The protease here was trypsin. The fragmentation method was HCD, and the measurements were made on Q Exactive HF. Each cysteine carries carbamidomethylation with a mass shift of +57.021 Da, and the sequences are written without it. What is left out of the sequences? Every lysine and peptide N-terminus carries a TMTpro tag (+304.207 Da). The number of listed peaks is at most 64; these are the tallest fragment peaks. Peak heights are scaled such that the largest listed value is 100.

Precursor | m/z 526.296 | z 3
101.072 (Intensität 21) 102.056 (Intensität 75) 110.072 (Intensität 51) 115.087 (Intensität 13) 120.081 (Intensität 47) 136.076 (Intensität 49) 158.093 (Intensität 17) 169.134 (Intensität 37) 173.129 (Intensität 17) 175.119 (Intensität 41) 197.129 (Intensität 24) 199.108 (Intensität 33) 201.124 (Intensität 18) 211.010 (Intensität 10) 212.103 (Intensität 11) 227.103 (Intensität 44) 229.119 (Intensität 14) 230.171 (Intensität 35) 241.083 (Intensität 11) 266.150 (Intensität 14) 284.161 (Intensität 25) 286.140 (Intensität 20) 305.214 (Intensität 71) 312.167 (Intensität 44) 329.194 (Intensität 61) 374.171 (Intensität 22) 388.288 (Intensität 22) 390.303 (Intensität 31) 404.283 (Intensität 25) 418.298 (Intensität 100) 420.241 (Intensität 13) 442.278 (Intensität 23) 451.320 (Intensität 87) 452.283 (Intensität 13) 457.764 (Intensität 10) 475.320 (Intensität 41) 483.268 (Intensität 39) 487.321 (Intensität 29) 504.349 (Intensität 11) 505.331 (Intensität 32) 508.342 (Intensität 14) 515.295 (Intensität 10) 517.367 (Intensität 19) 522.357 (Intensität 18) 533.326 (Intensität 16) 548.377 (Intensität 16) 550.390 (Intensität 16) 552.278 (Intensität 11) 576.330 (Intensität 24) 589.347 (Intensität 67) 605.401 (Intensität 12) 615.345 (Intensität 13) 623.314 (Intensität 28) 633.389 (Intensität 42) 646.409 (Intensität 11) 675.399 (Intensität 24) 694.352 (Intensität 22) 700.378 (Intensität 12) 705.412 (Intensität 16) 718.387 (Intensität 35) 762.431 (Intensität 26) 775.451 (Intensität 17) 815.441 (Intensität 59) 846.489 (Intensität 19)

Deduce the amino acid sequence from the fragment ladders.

Neutral mass 1575.866 Da (precursor m/z 526.296, 3+).

The y ladder begins at 19.018 (water plus a proton) and is read from the C-terminus:
y1 175.119: +156.101 = R
y3 329.194: +154.075 = tentatively G + P, order unknown
y4 442.278: +113.084 = L/I
y5 589.347: +147.069 = F
y6 718.387: +129.040 = E
y7 815.441: +97.054 = P
Interval from the last y ion to the full peptide (MH+): 761.43 = a stretch that the mass alone does not identify

b ladder, starting at 1.007 for a proton, read from the N-terminus:
b1 418.298: +417.291 = L/I with the terminal +304.21
b2 505.331: +87.033 = S
b3 633.389: +128.058 = Q
b4 762.431: +129.042 = E

Reading, N- to C-terminus: LSQEPEFL[154.075 Da]R (unresolved stretches are given as masses). Leu and Ile weigh the same, so both are written L.

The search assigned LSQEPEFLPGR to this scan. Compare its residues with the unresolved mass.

PG weighs 154.074, for the gap of 154.075.
Its calculated mass is 1575.858 Da, and the precursor gives 1575.866.

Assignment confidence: 0.99
Marked peaks: immonium Q (101.072) | immonium E (102.056) | immonium F (120.081) | y1-NH3 (158.093) | y1 (175.119) | cleaved tag (305.214) | y3-NH3 (312.167) | y3 (329.194) | internal PEF (374.171) | a1 (390.303) | b1 (418.298) | y4 (442.278) | b2-H2O (487.321) | b2 (505.331) | y5 (589.347) | b3 (633.389) | y6-H2O (700.378) | y6 (718.387) | b4 (762.431) | y7 (815.441)
Looks chimeric with: DLLEAHIPPGGR, charge 3, m/z 526.97; its peaks: y5 (483.268) | b2 (533.326) | b3 (646.409) | b4 (775.451) | b5 (846.489)